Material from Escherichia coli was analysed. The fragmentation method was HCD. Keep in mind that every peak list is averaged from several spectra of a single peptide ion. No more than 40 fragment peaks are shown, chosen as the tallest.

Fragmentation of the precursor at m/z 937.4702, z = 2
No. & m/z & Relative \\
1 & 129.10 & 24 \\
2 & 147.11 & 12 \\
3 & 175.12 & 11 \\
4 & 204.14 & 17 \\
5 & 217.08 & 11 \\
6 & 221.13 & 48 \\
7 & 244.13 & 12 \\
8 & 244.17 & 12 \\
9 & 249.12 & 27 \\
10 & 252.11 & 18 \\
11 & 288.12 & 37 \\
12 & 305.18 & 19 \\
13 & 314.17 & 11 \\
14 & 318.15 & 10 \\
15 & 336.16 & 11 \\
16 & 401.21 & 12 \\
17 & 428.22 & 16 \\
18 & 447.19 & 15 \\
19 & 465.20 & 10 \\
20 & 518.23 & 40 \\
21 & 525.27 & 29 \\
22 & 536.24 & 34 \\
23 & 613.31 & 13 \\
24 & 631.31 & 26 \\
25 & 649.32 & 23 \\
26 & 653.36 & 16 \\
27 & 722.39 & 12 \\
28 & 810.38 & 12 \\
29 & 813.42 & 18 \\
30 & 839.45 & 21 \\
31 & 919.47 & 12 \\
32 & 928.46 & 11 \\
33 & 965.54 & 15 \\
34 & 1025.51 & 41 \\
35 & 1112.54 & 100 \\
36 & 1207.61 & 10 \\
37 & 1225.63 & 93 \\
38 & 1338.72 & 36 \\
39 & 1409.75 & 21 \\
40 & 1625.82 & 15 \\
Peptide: TFSEAIISGEWKGYTGK
Match probability: 0.99
Modified residues: none
Chemical formula: C86H128N20O27
Calculated monoisotopic mass: 1872.9258 Da
Bond coverage: 13 of 16
Protein match: Glucose-6-phosphate isomerase (pgi, P0A6T1)
Residues: 129-145
Taxon: Escherichia coli
Order taken from the database: T1-F2, G9-E10, G13-Y14
What each peak is: {"147.11": "y1", "204.14": "y2", "305.18": "y3", "525.27": "y5", "653.36": "y6", "839.45": "y7", "1025.51": "y9", "1112.54": "y10", "1225.63": "y11", "1338.72": "y12", "1409.75": "y13", "1625.82": "y15", "813.42": "y15++", "249.12": "b2", "336.16": "b3", "465.20": "b4", "536.24": "b5", "649.32": "b6", "129.10": "y1-H2O", "1207.61": "y11-H2O", "318.15": "b3-H2O", "447.19": "b4-H2O", "518.23": "b5-H2O", "631.31": "b6-H2O", "221.13": "a2", "217.08": "internal SE", "288.12": "internal SEA", "314.17": "internal EAI", "401.21": "internal SEAI"}